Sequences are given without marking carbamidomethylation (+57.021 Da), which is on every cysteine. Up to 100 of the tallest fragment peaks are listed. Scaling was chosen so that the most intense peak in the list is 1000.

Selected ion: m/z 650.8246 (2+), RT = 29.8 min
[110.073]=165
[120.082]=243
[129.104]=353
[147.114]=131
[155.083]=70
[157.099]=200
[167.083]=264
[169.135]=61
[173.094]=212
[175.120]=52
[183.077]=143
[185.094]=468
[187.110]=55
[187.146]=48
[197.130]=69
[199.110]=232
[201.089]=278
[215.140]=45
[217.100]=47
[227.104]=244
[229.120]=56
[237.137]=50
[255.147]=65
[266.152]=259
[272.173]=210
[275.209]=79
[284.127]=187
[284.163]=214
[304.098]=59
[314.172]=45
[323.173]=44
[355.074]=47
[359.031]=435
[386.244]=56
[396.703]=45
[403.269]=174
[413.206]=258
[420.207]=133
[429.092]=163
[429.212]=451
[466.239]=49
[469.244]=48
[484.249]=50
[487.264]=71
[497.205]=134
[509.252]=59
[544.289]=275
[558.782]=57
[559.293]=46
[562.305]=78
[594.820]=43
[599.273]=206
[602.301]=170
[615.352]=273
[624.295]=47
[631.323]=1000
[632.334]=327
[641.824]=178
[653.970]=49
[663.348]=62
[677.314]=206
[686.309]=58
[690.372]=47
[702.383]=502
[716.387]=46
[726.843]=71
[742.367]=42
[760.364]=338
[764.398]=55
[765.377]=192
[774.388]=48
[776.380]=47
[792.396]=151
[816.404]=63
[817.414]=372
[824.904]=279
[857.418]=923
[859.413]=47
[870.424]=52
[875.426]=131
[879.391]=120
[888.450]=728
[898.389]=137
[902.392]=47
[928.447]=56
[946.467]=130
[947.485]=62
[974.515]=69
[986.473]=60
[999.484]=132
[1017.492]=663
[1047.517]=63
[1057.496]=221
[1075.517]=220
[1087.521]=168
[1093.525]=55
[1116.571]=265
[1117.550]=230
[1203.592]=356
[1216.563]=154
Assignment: PSVEADSPDQKK
How sure: 0.99
Monoisotopic mass: 1299.6307 Da | Precursor mass error: +3.1 ppm | Intensity explained: 39% | Cleavages seen: 10 of 11 | Protein: GRAM domain-containing protein 2B (GRAMD2B, Q96HH9) | Location: 52-63 | Species: Homo sapiens | Observed mass: 1299.635 Da
Assigned peaks:
  147.114 y1
  275.209 y2
  403.269 y3
  615.352 y5
  702.383 y6
  817.414 y7
  888.450 y8
  1017.492 y9
  509.252 y9++
  1116.571 y10
  558.782 y10++
  1203.592 y11
  602.301 y11++
  185.094 b2
  284.163 b3
  413.206 b4
  484.249 b5
  599.273 b6
  686.309 b7
  898.389 b9
  129.104 y1-H2O
  386.244 y3-NH3
  999.484 y9-H2O
  167.083 b2-H2O
  266.152 b3-H2O
  466.239 b5-H2O
  157.099 a2
  641.824 precursor-H2O++
  469.244 PDQK internal

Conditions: Sample organism: Homo sapiens. Tandem mass spectra were obtained by HCD.